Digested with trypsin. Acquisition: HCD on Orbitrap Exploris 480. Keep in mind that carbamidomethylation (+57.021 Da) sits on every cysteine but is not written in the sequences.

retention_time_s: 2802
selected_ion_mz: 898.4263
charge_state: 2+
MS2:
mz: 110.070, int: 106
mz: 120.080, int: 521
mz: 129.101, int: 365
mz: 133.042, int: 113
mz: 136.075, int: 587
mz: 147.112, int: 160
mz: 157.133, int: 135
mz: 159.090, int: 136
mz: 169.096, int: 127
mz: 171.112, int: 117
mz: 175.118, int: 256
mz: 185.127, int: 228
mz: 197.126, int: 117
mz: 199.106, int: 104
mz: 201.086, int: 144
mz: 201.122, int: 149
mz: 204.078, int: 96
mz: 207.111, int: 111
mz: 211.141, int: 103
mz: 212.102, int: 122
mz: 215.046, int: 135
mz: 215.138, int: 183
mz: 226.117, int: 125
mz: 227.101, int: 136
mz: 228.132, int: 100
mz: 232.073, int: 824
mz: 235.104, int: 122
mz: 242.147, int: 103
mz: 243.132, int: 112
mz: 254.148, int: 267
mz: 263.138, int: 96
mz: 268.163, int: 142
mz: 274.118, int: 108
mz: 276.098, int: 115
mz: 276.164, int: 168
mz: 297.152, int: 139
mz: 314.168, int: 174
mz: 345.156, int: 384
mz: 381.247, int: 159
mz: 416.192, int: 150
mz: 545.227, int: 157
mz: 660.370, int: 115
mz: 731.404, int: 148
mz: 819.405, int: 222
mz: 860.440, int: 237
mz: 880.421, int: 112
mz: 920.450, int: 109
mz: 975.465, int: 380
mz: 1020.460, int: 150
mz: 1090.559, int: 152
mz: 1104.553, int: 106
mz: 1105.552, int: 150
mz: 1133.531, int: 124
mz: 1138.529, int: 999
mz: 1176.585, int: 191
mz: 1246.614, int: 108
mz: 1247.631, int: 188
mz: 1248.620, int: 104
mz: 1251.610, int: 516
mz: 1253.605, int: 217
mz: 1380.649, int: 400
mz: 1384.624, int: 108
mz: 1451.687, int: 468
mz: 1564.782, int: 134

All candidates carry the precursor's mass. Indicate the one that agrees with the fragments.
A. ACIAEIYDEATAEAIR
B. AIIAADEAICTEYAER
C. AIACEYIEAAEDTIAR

A fits best. Matched ions (b and y): 12 for A, 2 for B and 6 for C.

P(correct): 99%
Ion assignments: y10 (1138.529), b2 (232.073), Y immonium (136.075), y11 (1251.610), y13 (1451.687), y12 (1380.649), b3 (345.156), y9 (975.465), y1 (175.118), y8 (860.440), int IA (185.127), int EI-28 (215.138), int IAE (314.168), b4 (416.192), y7 (731.404), int AE (201.086), int IA-28 (157.133), y14 (1564.782), C(cam) immonium (133.042), int EI (243.132), int CI (274.118), a2 (204.078)